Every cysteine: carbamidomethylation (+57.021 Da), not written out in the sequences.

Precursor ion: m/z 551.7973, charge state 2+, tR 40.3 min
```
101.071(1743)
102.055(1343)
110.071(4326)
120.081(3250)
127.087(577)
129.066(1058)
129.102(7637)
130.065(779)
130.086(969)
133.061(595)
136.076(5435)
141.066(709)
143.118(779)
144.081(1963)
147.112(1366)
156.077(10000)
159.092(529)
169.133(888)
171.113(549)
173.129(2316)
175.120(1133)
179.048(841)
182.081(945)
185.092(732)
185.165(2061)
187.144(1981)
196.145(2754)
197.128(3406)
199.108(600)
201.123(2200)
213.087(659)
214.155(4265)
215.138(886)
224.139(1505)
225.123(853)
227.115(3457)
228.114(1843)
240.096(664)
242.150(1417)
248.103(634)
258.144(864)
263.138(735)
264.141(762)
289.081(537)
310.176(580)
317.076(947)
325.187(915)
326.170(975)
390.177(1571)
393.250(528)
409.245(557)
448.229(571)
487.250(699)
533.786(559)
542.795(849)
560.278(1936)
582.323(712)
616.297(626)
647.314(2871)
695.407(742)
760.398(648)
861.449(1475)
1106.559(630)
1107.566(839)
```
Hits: {"QLTLSGIYAH": "99%"}
Formula: C50H79N13O15
Monoisotopic mass: 1101.5819 Da
Intensity explained: 58%
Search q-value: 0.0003
Species: Homo sapiens
Measured neutral mass: 1101.580 Da
Peptide ends: one end was not made by the enzyme
Annotated peaks:
```
101.071(1743) a1
102.055(1343) none
110.071(4326) immonium H
120.081(3250) none
127.087(577) none
129.066(1058) none
129.102(7637) none
130.065(779) none
130.086(969) none
133.061(595) none
136.076(5435) immonium Y
141.066(709) none
143.118(779) int GI-28
144.081(1963) none
147.112(1366) none
156.077(10000) y1
159.092(529) none
169.133(888) none
171.113(549) int GI
173.129(2316) int LS-28
175.120(1133) none
179.048(841) none
182.081(945) none
185.092(732) none
185.165(2061) none
187.144(1981) int LT-28
196.145(2754) none
197.128(3406) int LT-18
199.108(600) none
201.123(2200) int LS
213.087(659) none
214.155(4265) a2
215.138(886) int LT
224.139(1505) b2-18
225.123(853) b2-17
227.115(3457) y2
228.114(1843) none
240.096(664) none
242.150(1417) b2
248.103(634) none
258.144(864) int LSG
263.138(735) none
264.141(762) none
289.081(537) none
310.176(580) none
317.076(947) none
325.187(915) b3-18
326.170(975) b3-17
390.177(1571) y3
393.250(528) none
409.245(557) none
448.229(571) none
487.250(699) none
533.786(559) none
542.795(849) precursor-18^2+
560.278(1936) y5
582.323(712) b6-18
616.297(626) none
647.314(2871) y6
695.407(742) b7-18
760.398(648) y7
861.449(1475) y8
1106.559(630) none
1107.566(839) none
```

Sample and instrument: Taxon: Homo sapiens. SH-SY5Y cells expressing TurboID-TDP43-Flag, its C244A mutant, or a control vector were incubated with 50 µM biotin for 16 h. Cells were lysed in RIPA or urea buffer, biotinylated proteins were pulled down with streptavidin beads, and samples were analysed on a Q Exactive. Conditions of this sample: strain: SH-SY5Y; material: cells; genotype: TurboID-TDP43 wild type; extract: streptavidin pull-down. Protease used: trypsin. Data were collected with HCD fragmentation on Q Exactive.